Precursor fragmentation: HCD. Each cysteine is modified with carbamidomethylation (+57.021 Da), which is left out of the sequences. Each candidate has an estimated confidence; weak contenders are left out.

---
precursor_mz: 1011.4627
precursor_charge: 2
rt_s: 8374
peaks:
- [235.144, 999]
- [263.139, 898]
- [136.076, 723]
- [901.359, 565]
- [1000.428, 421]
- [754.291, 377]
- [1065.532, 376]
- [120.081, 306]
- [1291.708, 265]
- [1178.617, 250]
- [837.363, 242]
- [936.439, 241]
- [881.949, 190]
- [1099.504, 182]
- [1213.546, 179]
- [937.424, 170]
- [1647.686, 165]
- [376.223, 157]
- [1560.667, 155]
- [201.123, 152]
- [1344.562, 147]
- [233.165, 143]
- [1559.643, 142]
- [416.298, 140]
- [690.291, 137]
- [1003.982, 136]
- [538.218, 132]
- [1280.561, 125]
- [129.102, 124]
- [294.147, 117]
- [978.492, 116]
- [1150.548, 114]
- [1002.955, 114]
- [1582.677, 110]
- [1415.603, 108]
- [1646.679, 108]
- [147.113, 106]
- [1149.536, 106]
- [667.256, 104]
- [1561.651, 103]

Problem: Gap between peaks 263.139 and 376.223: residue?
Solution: Peak-to-peak difference 113.084; matches leucine or isoleucine (L/I), residue mass 113.084.

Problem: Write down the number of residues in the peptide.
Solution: 18 amino acid residues.

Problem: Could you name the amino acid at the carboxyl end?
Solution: K, lysine.

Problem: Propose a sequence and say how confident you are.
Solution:
1. YVLSGSAMNVVFSEDEM(+15.99)K (99%)

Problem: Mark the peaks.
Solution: y1 (147.11); y2 (294.15); y4 (538.22); y5 (667.26); y6 (754.29); y7 (901.36); y8 (1000.43); y9 (1099.50); y10 (1213.55); y11 (1344.56); y12 (1415.60); y14 (1559.64); y15 (1646.68); b2 (263.14); b3 (376.22); y1-H2O (129.10); y6-CH4SO (690.29); y7-CH4SO (837.36); y10-CH4SO (1149.54); a2 (235.14); precursor-NH3 2+ (1002.96); int. LS (201.12); F immonium (120.08); Y immonium (136.08); y10-CH4SO 13C (1150.55); y15 13C (1647.69)

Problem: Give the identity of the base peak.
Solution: m/z 235.144 = a2; the first 2 residues (YV), charge 1+, minus CO.

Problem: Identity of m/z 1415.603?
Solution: m/z 1415.603 represents y12, namely the last 12 residues (AMNVVFSEDEMK), charge 1+.